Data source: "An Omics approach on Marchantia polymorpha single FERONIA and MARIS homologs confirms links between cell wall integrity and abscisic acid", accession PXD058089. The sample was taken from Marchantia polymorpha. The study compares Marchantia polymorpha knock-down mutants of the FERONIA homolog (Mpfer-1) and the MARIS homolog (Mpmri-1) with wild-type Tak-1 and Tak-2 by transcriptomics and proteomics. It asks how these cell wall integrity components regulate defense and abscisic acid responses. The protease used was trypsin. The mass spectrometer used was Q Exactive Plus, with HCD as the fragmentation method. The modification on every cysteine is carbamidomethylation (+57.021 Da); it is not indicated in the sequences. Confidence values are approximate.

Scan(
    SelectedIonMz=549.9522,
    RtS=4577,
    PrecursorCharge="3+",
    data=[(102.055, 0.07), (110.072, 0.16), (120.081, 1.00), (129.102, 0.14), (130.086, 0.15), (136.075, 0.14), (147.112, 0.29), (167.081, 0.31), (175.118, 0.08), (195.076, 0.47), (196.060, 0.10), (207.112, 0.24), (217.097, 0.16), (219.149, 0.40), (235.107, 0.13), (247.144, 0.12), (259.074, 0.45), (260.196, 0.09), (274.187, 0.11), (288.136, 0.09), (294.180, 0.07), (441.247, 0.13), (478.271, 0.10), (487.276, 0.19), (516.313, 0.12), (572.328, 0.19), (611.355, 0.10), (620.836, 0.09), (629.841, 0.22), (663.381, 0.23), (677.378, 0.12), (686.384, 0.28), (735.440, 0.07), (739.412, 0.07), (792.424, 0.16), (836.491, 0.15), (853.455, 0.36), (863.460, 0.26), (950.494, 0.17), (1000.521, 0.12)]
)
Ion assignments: y1 (147.112); y2 (260.196); y6 (735.440); y7 (836.491); y8++ (487.276); y10++ (572.328); y11++ (629.841); y12++ (686.384); y1-H2O (129.102); y1-NH3 (130.086); y8-H2O++ (478.271); y11-H2O++ (620.836); y12-H2O++ (677.378); b2-H2O (259.074); a1 (102.055); Imm-H (110.072); Imm-Y (136.075)
Interpretation: EM[Oxidation]LDGLHTLQYAIK [very strong, 99%]
Mass error: +0.6 ppm
Bonds covered: 8 of 13
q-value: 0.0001
Precursor neutral mass: 1646.835 Da
Residues the ladder does not order: E1-M2, G5-L6, L9-A12
Probable co-eluting peptide: FSAEFIEVR (2+, m/z 549.28): y1 (175.118); b2 (235.107); y2 (274.187); y4 (516.313); y5 (663.381); y6 (792.424); y7 (863.460); y8 (950.494)